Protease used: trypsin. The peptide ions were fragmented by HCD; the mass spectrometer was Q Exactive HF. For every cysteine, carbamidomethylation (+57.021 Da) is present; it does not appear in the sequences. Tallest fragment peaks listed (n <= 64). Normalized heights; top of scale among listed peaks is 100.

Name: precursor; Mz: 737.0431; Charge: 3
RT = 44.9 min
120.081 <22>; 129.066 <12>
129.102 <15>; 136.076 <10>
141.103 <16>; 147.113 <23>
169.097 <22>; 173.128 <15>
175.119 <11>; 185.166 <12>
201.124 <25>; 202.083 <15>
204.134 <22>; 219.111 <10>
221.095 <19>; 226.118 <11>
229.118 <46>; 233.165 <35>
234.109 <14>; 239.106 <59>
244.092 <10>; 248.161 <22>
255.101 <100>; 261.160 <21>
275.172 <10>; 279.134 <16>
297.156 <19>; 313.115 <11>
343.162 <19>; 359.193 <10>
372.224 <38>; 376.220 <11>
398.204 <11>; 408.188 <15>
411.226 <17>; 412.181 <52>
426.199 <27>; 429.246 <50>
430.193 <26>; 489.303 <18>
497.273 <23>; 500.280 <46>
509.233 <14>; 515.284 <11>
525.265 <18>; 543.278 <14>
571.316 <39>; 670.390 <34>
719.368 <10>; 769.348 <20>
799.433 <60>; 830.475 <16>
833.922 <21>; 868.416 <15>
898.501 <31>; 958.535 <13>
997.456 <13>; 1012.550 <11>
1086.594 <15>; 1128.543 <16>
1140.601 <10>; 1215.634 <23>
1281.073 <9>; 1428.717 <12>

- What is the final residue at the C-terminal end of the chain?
  Lysine (K).

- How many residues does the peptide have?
  Residues: 23.

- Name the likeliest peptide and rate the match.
  VENSIPAAGETQNVEVAAGPAGK
Assignment confidence: 0.99
Runners-up: none close

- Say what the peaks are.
  int(AG) 129.07
y1-H2O 129.10
int(PA-CO) 141.10
y1 147.11
int(PA) 169.10
a2 201.12
int(NS) 202.08
y2 204.13
int(AGP) 226.12
b2 229.12
int(EN) 244.09
y3 275.17
int(PAAG) 297.16
b3 343.16
y4 372.22
b4-H2O 412.18
int(PAAGE) 426.20
y5 429.25
b4 430.19
y6 500.28
a5 515.28
b5-H2O 525.27
b5 543.28
y7 571.32
y8 670.39
y9 799.43
y18 2+ 833.92
y10 898.50
y11 1012.55
y12 1140.60

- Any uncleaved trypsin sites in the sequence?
  It has none.

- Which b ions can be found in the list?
  b2, b3, b4 and b5.